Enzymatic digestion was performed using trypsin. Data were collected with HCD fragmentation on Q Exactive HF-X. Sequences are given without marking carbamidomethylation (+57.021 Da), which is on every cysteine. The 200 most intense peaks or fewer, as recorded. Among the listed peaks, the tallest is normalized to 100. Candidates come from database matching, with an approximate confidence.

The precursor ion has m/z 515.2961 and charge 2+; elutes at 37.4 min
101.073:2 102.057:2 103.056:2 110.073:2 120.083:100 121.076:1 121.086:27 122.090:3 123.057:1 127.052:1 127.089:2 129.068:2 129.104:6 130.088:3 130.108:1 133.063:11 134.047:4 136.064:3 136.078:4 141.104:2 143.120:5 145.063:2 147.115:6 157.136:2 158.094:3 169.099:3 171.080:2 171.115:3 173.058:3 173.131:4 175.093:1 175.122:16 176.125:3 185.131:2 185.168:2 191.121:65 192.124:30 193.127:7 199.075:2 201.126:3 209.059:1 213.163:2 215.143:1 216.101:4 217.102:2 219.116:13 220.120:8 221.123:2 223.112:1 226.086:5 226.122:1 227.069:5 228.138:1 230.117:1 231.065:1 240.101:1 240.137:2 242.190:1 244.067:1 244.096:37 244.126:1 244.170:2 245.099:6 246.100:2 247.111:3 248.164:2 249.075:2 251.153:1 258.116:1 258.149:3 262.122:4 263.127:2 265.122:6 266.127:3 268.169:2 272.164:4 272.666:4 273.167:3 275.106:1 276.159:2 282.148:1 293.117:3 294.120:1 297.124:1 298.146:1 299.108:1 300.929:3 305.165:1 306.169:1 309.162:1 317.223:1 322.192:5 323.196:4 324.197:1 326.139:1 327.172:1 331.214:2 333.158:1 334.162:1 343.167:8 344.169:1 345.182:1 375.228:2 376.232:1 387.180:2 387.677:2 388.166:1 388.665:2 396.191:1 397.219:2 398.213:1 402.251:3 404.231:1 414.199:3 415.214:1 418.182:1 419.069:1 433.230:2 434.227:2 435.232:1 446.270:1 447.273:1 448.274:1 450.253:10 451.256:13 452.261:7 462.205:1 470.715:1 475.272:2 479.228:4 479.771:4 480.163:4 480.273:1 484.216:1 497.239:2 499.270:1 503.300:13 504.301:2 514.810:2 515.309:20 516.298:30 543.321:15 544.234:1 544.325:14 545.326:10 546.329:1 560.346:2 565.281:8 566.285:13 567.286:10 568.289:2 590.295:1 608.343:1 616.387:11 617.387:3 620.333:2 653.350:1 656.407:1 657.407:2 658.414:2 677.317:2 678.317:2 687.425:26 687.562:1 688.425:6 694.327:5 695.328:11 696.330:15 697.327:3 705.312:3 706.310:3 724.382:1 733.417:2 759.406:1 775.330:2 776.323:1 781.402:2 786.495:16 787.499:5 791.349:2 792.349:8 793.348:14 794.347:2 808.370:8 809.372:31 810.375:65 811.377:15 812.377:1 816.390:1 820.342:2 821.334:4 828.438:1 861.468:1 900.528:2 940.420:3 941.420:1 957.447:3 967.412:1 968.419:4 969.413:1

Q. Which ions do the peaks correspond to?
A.
ion	m/z
y1 +R	175.122
y3 +GV	331.214
y4 +A	402.251
y5 +T	503.300
y6 +I	616.387
y7 +A	687.425
y8 +V	786.495
b2 +DQ	244.096
b3 +V	343.167
y1-NH3	158.094
b2-H2O	226.086
b2-NH3	227.069
b3-NH3	326.139
b4-H2O	396.191
a2	216.101
internal AGV	228.138
internal TAG	230.117
immonium Q	101.073
y1 13C	176.125
b2 13C	245.099
b3 13C	344.169
y5 13C	504.301
y6 13C	617.387
y7 13C	688.425
y8 13C	787.499

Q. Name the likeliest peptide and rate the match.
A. DQVAITAGVR
How sure: 0.99
Also possible: none in contention
Further peaks fit a co-eluting peptide: AFNEDQFR [z=2] - b2 219.116, y2 322.192, b3 333.158, y3 450.253, b4 462.205, y4 565.281, y5 694.327, y6 808.370